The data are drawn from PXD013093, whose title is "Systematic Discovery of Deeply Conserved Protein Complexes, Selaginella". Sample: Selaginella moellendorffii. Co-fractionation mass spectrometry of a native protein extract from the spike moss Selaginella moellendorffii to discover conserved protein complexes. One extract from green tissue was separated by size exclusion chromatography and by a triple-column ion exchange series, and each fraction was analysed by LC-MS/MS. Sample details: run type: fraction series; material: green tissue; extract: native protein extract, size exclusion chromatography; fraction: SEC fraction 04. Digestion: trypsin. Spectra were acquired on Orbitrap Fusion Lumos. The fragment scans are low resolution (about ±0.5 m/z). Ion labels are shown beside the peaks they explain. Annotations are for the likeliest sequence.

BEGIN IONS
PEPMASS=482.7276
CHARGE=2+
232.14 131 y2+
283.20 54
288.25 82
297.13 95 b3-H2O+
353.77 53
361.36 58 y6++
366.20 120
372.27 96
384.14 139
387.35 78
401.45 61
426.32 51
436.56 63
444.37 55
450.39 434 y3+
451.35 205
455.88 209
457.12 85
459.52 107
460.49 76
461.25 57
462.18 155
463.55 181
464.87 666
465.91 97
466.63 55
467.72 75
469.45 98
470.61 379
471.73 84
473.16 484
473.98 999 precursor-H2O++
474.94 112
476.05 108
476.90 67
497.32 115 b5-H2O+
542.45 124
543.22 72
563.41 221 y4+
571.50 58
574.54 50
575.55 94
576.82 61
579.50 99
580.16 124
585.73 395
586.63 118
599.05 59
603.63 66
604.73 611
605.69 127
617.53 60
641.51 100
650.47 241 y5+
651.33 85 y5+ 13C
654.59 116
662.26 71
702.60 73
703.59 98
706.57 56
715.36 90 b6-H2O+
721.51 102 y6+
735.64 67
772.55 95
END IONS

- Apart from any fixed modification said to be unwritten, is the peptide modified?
  Yes, it carries dioxidation on W6.

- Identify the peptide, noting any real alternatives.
  ENASLW(+31.99)GR
Confidence: very likely
Close rivals: none

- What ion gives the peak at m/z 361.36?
  It is y6++ at m/z 361.36: the last 6 residues (ASLWGR), charge 2+.

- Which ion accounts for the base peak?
  It is precursor-H2O++ at m/z 473.98: the whole peptide after loss of water.

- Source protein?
  Photosystem II protein D1 (psbA, C7B2F5), residues 9 to 16.

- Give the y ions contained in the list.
  y2, y3, y4, y5 and y6.